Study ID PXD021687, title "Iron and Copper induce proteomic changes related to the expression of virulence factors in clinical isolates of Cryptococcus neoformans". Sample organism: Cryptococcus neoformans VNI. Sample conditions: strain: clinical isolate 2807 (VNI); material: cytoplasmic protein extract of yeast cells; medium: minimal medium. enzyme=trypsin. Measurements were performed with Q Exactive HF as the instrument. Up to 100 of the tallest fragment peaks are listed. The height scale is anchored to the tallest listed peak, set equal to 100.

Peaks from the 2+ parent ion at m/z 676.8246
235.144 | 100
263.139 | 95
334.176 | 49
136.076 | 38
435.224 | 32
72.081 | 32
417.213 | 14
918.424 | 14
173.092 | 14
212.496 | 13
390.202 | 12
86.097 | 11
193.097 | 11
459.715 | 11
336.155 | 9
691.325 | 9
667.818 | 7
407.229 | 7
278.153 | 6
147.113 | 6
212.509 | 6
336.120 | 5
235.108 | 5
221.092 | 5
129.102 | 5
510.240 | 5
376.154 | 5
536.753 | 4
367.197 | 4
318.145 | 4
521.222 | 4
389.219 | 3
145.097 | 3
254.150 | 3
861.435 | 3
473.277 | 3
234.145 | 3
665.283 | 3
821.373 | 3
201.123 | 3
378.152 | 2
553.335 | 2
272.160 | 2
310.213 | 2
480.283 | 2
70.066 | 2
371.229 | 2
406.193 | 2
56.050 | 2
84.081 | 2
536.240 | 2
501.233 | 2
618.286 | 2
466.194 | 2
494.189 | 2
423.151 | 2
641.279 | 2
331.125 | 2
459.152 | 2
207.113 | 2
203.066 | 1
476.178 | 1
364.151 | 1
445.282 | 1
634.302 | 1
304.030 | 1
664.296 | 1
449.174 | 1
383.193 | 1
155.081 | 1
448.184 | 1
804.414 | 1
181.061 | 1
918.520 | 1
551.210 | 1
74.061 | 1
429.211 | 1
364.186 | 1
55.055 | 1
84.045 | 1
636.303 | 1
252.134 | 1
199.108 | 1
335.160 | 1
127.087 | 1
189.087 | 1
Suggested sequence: VYATPGVEEEMK
Estimated confidence: near certain, 99%
Modifications: none
Molecular formula: C59H93N13O21S
Calculated mass: 1351.6330 Da
Precursor mass error: +1.2 ppm
Bonds covered: 8 of 11
Measured neutral mass: 1351.635 Da
Peak identities:
- 235.144: a2
- 263.139: b2
- 334.176: b3
- 136.076: Imm-Y
- 435.224: b4
- 72.081: Imm-V
- 417.213: b4-H2O
- 918.424: y8
- 173.092: int AT
- 459.715: y8++
- 336.155: int YAT
- 667.818: precursor-H2O++
- 407.229: a4
- 278.153: y2
- 147.113: y1
- 235.108: int YA
- 129.102: y1-H2O
- 510.240: y9++
- 536.753: y10-H2O++
- 318.145: int YAT-H2O
- 145.097: int AT-CO
- 254.150: int PGV
- 665.283: y5
- 821.373: y7
- 70.066: Imm-P
- 84.081: Imm-K-NH3
- 536.240: y4
- 501.233: y9-H2O++
- 618.286: y11-H2O++
- 641.279: int PGVEEE
- 207.113: int YA-CO
- 383.193: int PGVE
- 155.081: int PG
- 74.061: Imm-T
- 84.045: Imm-E-H2O
- 199.108: int TP
- 127.087: int PG-CO
Probably co-isolated: GYDSAGIGIDGDSK/2 at m/z 677.81, with b2 221.092, y2 234.145, b3 336.120, y4 406.193, b4 423.151, b5 494.189, y5 521.222, b6 551.210, y6 634.302, b7 664.296, y7 691.325, y8 804.414, y9 861.435